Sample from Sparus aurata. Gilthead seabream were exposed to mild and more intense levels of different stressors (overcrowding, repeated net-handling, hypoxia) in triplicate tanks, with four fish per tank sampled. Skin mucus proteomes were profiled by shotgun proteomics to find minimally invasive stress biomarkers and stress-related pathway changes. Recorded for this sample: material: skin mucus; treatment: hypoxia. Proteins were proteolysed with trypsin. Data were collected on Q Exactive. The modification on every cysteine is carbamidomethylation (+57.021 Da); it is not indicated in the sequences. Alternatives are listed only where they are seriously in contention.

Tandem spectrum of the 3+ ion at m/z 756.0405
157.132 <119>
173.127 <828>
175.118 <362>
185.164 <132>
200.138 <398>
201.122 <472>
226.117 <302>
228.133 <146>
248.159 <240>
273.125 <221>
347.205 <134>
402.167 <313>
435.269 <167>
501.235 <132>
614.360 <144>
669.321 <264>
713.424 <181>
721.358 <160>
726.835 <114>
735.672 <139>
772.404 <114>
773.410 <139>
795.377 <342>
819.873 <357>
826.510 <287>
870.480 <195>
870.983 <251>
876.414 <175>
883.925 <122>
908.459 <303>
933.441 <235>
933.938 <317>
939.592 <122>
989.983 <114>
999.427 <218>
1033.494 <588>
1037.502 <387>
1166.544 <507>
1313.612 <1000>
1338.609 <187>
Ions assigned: a2 at 173.13, y1 at 175.12, b2 at 201.12, y11++ at 669.32, y12++ at 726.84, y13++ at 819.87, y14++ at 876.41, y15++ at 933.44, y15++ isotope at 933.94, y16++ at 989.98, y17++ at 1033.49
Top hit: TVSLNLWDTAGQEEYDRLR
Probability: 90%
Molecular formula: C98H152N28O34 | Calculated monoisotopic mass: 2265.1026 Da | Precursor mass error: -1.3 ppm | Backbone bonds with an ion: 8 of 18 | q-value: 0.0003 | Measured neutral mass: 2265.100 Da